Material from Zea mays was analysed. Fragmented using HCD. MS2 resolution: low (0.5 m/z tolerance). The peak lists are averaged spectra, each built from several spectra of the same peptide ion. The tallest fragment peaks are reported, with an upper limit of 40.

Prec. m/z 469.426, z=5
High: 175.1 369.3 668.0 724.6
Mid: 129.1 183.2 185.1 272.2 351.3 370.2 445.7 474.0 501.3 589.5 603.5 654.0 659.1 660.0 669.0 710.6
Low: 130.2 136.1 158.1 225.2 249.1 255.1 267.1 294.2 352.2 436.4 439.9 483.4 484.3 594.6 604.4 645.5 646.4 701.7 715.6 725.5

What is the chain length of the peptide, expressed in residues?
Length: 19 residues.

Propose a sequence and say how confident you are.
KYDEHEHEHEIPITTDPPR - confident, 99%

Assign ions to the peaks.
136.1: Imm-Y; 158.1: y1-17; 175.1: y1; 185.1: y3^2; 255.1: y2-17; 272.2: y2; 351.3: y3-18; 369.3: y3; 370.2: y3 M+1; 445.7: b10^3; 483.4: b11^3; 603.5: b9^2 or y15^3; 668.0: b10^2; 724.6: b11^2